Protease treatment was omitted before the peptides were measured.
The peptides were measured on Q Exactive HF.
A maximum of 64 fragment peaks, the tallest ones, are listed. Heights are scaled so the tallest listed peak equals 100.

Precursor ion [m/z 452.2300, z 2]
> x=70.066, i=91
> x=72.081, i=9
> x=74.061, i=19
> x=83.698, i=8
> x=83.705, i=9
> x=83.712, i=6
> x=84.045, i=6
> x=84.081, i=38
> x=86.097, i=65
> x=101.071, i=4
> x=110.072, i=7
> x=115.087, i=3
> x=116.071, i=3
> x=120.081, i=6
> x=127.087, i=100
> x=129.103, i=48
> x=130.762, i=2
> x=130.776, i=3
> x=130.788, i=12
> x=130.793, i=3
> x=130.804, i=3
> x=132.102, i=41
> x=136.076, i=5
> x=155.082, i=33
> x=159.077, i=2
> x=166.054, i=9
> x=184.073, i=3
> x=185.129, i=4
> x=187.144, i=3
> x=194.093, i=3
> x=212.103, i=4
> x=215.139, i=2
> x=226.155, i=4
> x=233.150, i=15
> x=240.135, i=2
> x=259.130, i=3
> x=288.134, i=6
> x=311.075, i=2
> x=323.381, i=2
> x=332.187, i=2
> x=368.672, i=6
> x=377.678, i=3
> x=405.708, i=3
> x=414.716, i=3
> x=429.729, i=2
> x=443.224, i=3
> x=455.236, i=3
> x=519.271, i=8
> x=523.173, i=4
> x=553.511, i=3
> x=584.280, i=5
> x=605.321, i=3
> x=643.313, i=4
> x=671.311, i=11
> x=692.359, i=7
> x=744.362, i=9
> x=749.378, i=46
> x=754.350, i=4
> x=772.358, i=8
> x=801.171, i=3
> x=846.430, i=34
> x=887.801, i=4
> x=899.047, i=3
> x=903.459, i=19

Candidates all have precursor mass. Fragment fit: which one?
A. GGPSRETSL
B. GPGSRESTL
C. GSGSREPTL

B - GPGSRESTL.

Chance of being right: 99%
Peaks accounted for: {"imm P": 70.07, "imm T": 74.06, "imm E-H2O": 84.05, "imm L/I": 86.10, "a2": 127.09, "y1": 132.10, "b2": 155.08, "b3-H2O": 194.09, "b3": 212.10, "y2-H2O": 215.14, "y2": 233.15, "b8-H2O^2": 377.68, "y8-H2O^2": 414.72, "precursor-H2O^2": 443.22, "b5": 455.24, "b6": 584.28, "y5": 605.32, "a7": 643.31, "b7": 671.31, "y6": 692.36, "a8": 744.36, "y7": 749.38, "b8-H2O": 754.35, "b8": 772.36, "y8": 846.43, "precursor": 903.46}